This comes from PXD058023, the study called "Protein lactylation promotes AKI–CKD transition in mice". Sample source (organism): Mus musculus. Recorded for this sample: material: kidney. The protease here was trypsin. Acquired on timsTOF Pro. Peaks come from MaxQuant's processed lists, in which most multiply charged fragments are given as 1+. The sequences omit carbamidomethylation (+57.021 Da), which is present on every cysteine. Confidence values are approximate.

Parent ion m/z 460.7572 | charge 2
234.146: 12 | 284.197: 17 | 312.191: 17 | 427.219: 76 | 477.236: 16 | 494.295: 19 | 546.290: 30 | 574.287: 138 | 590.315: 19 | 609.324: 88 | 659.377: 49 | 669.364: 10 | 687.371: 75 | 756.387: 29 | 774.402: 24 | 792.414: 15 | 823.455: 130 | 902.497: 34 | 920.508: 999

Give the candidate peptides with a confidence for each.
PK[+86.0368]DFLSK
Confidence: 90%

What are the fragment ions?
{"y(2)": 234.15, "y(4)": 494.30, "y(5)": 609.32, "y(6)": 823.46, "b(2)": 312.19, "b(3)": 427.22, "b(4)": 574.29, "b(5)": 687.37, "b(6)": 774.40, "b(5)-H2O": 669.36, "b(6)-H2O": 756.39, "a(2)": 284.20, "a(4)": 546.29, "a(5)": 659.38, "precursor": 920.51, "internal K[+86.0368]DF": 477.24, "internal K[+86.0368]DFL": 590.32}

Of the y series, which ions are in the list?
y2, y4, y5 and y6.

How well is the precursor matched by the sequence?
Theory gives m/z 460.7580; the error is then -1.8 ppm.

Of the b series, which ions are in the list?
b2, b3, b4, b5 and b6.

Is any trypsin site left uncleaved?
It has none.